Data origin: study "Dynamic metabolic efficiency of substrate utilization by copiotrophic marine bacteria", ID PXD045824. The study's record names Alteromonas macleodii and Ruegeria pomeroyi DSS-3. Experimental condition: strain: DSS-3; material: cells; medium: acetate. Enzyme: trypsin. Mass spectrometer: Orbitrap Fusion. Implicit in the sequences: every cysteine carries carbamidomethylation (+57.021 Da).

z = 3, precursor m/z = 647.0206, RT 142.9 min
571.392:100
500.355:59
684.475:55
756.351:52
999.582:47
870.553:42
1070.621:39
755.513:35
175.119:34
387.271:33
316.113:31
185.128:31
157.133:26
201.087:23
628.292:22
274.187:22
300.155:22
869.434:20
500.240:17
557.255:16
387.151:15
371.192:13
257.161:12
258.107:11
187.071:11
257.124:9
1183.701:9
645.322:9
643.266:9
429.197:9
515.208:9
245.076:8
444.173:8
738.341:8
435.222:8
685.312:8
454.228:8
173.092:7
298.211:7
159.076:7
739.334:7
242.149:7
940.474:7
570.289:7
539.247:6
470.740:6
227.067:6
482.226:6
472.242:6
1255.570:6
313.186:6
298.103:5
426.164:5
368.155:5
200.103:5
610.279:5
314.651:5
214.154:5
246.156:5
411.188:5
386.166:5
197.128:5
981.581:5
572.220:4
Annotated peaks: 175.119 y1, 274.187 y2, 387.271 y3, 500.355 y4, 571.392 y5, 684.475 y6, 755.513 y7, 999.582 y9, 1070.621 y10, 1183.701 y11, 185.128 b2, 300.155 b3, 371.192 b4, 557.255 b6, 628.292 b7, 756.351 b8, 869.434 b9, 940.474 b10, 1255.570 b13, 257.161 y2-NH3, 981.581 y9-H2O, 482.226 b5-H2O, 539.247 b6-H2O, 610.279 b7-H2O, 738.341 b8-H2O, 157.133 a2, 159.076 int(AD-CO), 173.092 int(AE-CO), 187.071 int(AD), 200.103 int(AQ), 201.087 int(AE), 214.154 int(QI-CO), 227.067 int(ED-H2O), 242.149 int(QI), 245.076 int(ED), 257.124 int(GAQ), 258.107 int(ADA), 298.103 int(DAE-H2O), 298.211 int(LAL), 313.186 int(AQI), 316.113 int(DAE), 386.166 int(EGAQ), 387.151 int(ADAE), 429.197 int(IAED)
Rank 1: IADAEGAQIAEDALALIVR - 99%
Theoretical neutral mass: 1938.0422 Da; Mass error: -1.2 ppm; Share of listed intensity explained: 83%; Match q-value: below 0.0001; Observed mass: 1938.040 Da; Residues whose order the peaks leave open: I1-A2, E5-G6, E11-D12